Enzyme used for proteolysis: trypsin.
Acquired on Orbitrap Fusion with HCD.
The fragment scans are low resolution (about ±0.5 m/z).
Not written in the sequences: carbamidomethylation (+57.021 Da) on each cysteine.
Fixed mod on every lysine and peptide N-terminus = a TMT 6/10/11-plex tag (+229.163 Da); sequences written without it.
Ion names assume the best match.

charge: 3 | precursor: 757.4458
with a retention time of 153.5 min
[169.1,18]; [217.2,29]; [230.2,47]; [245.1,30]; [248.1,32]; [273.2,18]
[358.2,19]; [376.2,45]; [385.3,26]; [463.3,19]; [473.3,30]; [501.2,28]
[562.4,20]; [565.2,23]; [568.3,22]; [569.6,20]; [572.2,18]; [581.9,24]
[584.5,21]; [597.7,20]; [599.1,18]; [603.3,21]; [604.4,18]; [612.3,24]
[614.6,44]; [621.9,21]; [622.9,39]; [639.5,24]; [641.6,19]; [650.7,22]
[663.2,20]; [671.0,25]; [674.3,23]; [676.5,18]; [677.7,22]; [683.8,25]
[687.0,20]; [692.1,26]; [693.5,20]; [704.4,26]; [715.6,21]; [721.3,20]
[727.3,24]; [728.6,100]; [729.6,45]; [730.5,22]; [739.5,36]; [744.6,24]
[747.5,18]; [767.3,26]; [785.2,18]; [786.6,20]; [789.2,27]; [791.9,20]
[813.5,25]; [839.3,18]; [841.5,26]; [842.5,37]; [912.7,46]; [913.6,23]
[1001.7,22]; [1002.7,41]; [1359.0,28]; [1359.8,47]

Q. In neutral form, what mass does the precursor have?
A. Neutral mass: 2269.316 Da; formula: (m/z − 1.00728) × 3.

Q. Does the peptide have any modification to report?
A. None.

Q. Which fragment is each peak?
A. b5 = 728.6 | b7 = 912.7 | b5+i = 729.6 | b4 = 614.6 | a3 = 473.3 | y11 = 1359.0 | y3 = 385.3 | b6 = 841.5 | y5 = 612.3 | b7+i = 913.6 | y8 = 1001.7 | y12(2+) = 715.6 | b12-H2O(2+) = 747.5

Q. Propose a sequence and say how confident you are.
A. TLGLNIAPFINQFQVPIR
Est. probability: 0.99

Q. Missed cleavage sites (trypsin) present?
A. None.

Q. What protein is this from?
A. Protein arginine N-methyltransferase 9 (PRMT9, Q6P2P2), residues 720 to 737.